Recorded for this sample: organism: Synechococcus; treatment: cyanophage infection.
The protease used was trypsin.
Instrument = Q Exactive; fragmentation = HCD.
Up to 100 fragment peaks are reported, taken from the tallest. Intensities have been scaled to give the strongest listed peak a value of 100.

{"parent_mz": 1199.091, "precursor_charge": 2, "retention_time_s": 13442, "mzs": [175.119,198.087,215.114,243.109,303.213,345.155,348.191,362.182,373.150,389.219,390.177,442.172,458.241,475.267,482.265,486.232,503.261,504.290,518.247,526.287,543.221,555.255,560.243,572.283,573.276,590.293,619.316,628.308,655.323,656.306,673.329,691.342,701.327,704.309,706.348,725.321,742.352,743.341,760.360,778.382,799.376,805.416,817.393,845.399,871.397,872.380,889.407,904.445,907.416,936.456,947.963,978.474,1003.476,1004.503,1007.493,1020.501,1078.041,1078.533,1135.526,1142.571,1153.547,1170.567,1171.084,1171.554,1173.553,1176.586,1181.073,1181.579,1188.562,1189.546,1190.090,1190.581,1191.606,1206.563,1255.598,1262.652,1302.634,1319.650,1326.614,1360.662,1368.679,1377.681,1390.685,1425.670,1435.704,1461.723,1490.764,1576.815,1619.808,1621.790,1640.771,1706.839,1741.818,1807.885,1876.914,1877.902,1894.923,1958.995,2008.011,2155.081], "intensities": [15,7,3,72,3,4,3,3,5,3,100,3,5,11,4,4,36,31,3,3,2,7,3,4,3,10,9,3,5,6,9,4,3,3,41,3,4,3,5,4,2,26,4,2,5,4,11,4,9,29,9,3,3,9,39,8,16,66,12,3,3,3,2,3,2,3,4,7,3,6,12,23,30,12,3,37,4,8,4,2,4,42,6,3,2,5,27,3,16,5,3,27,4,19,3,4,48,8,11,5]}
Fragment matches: y1 175.119 | a2 215.114 | b2 243.109 | y2 303.213 | int FIS 348.191 | a3 362.182 | b3-NH3 373.150 | int QFI 389.219 | b3 390.177 | a4 475.267 | b4-NH3 486.232 | b4 503.261 | y4 504.290 | b5-H2O 572.283 | b5 590.293 | y5 619.316 | b6-H2O 673.329 | b6 691.342 | y6 706.348 | b7-H2O 760.360 | y7 805.416 | b8-H2O 889.407 | y17²⁺ 904.445 | b8 907.416 | y8 936.456 | y18²⁺ 947.963 | b9-NH3 1003.476 | y19²⁺ 1004.503 | y9 1007.493 | b9 1020.501 | y20²⁺ 1078.041 | y10 1078.533 | b10 1135.526 | b11-H2O 1188.562 | b11-NH3 1189.546 | parent-H2O²⁺ 1190.090 | parent-NH3²⁺ 1190.581 | y11 1191.606 | b11 1206.563 | y12 1262.652 | b12 1319.650 | y13-NH3 1360.662 | y13 1377.681 | b13 1390.685 | b14 1461.723 | y14 1490.764 | y15 1619.808 | y16 1706.839 | y17 1807.885 | y18-H2O 1876.914 | y18-NH3 1877.902 | y18 1894.923 | y19 2008.011 | y20 2155.081
Candidates:
1) (cam)-GQFISTSEIDALAAMVSDSNKR	0.65
2) another sequence or form	0.35